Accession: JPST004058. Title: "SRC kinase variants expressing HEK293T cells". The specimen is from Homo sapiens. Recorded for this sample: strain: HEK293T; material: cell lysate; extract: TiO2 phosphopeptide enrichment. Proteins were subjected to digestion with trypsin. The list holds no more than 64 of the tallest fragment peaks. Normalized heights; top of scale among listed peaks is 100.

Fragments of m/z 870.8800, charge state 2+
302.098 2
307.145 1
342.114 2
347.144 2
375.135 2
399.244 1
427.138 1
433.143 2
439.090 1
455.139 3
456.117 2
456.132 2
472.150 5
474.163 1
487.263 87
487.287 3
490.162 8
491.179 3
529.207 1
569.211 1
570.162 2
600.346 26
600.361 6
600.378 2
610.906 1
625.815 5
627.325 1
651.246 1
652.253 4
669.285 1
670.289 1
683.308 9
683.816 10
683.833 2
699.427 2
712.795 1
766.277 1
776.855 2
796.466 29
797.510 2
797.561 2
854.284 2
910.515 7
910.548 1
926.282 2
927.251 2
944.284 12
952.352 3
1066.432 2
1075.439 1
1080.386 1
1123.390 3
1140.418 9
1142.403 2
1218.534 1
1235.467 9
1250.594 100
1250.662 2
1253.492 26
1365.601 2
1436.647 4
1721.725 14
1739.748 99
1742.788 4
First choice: GMDADPY[+79.9663]NPVLPTNR picked at isotope +1, probability 0.90
Elemental formula: C71H111N20O27PS; Measured neutral mass: 1739.745 Da (M+1 peak)
Explained peaks: 487.263 [y4]; 600.346 [y5 +L]; 699.427 [y6 +V]; 796.466 [y7 +P]; 910.515 [y8 +N]; 1250.594 [y10 +PY[+79.9663]]; 1365.601 [y11 +D]; 683.308 [y11²⁺]; 1436.647 [y12 +A]; 375.135 [b4]; 490.162 [b5 +D]; 944.284 [b8 +PY[+79.9663]N]; 1140.418 [b10 +PV]; 1253.492 [b11 +L]; 472.150 [b5-H2O]; 569.211 [b6-H2O]; 926.282 [b8-H2O]; 927.251 [b8-NH3]; 1123.390 [b10-NH3]; 1235.467 [b11-H2O]; 1739.748 [prec]; 302.098 [internal-DAD]; 456.117 [internal-DPY[+79.9663]]; 570.162 [internal-DPY[+79.9663]N]; 683.816 [y11²⁺ iso1]